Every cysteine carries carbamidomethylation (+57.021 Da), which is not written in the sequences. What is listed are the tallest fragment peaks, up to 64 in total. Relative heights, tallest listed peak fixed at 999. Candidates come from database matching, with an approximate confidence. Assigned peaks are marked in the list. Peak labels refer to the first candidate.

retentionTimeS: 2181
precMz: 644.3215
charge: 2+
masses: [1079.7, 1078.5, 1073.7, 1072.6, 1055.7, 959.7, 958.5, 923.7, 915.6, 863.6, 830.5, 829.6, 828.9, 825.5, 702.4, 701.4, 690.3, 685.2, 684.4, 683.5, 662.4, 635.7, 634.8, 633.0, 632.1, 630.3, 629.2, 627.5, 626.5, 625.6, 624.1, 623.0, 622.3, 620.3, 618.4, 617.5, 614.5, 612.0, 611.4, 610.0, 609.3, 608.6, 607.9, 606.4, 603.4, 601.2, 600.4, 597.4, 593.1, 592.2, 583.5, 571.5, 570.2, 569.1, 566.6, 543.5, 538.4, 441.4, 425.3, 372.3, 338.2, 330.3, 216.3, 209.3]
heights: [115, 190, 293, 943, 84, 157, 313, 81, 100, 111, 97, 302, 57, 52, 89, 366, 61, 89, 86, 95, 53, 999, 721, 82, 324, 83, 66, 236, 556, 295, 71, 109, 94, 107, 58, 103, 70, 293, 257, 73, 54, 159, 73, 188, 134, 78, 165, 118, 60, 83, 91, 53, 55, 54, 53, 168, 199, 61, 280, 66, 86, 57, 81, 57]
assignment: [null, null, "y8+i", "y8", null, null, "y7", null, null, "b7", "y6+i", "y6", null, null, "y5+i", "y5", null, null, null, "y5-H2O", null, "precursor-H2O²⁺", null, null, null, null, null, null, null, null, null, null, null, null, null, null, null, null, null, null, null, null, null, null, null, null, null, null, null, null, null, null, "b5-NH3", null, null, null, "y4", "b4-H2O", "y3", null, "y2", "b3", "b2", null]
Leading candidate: SKNEQYLSYR
ID confidence: 0.99
Other candidates: none
Modifications: none; Calculated mass: 1286.6255 Da; Precursor error: +2.3 ppm; Explained intensity: 41%; Bonds covered: 7 of 9; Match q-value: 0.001; Observed mass: 1286.628 Da

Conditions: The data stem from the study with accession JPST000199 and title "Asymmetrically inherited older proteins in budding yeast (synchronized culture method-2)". The specimen is from Saccharomyces cerevisiae. Experimental condition: run type: fraction series; material: mother cells; time: one synchronized cell cycle from virgin G1 cells; fraction: 21. Proteolytic enzyme: trypsin. The instrument used was LTQ Orbitrap. Fragments were measured at unit resolution, so match them within 0.5 m/z.